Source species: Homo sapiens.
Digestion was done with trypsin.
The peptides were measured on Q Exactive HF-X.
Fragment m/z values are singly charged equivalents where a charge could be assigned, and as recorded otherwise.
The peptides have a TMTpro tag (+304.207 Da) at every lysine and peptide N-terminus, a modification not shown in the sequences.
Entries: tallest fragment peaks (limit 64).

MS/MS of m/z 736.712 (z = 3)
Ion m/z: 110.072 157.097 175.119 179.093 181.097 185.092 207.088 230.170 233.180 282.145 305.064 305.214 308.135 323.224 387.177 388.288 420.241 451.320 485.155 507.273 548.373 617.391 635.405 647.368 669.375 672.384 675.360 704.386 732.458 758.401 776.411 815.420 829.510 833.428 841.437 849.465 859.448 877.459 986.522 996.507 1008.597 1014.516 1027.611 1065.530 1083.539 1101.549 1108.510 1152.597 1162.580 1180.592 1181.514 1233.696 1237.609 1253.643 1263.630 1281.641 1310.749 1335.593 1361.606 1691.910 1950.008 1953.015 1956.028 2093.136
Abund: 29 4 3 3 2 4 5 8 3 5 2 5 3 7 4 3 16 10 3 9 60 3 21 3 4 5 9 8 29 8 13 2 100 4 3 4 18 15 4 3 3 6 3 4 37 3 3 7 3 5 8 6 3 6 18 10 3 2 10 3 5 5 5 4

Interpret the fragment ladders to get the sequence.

Precursor record: m/z 736.712 | charge 3+ | neutral mass 2207.114 Da.

Reading from the C-terminal end, the y series starts at water plus a proton (19.018):
y1 451.320: +432.302 = K(+304.21)
y2 548.373: +97.053 = P
y3 635.405: +87.032 = S
y4 732.458: +97.053 = P
y5 829.510: +97.052 = P
y7 1027.611: +198.101 = possibly P + T
Remaining mass between the last y ion and MH+: 1180.51 = a gap that this step does not resolve

b ladder (N-terminus first), start = proton (1.007):
b1 420.241: +419.234 = D with the terminal +304.21
b2 507.273: +87.032 = S
b4 675.360: +168.087 = possibly A + P
b5 776.411: +101.051 = T
b6 877.459: +101.048 = T
b7 1014.516: +137.057 = H
b8 1181.514: +166.998 = S(+79.97)

Partial sequence: DS{168.087}TTHS[Phospho]{198.101}PPSPK.

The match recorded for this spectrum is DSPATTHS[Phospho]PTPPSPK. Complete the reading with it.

168.087: PA, 168.090 by calculation
198.101: PT, 198.100 by calculation
The whole peptide comes to 2207.112 Da, against 2207.114 measured.

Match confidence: very strong
Explained peaks:
* 451.320 = y(1) +K
* 548.373 = y(2) +P
* 635.405 = y(3) +S
* 732.458 = y(4) +P
* 829.510 = y(5) +P
* 1027.611 = y(7) +PT
* 420.241 = b(1) +D
* 507.273 = b(2) +S
* 675.360 = b(4) +PA
* 776.411 = b(5) +T
* 877.459 = b(6) +T
* 1014.516 = b(7) +H
* 1181.514 = b(8) +S[Phospho]
* 617.391 = y(3)-H2O
* 1233.696 = y(9)-H3PO4
* 758.401 = b(5)-H2O
* 859.448 = b(6)-H2O
* 996.507 = b(7)-H2O
* 1083.539 = b(8)-H3PO4
* 1180.592 = b(9)-H3PO4
* 1281.641 = b(10)-H3PO4
* 1361.606 = b(10)-H2O
* 647.368 = a(4)
* 849.465 = a(6)
* 986.522 = a(7)
* 157.097 = int. SP-CO
* 185.092 = int. SP
* 282.145 = int. PPS
* 305.064 = int. HS[Phospho]
* 110.072 = immonium H
* 305.214 = whole tag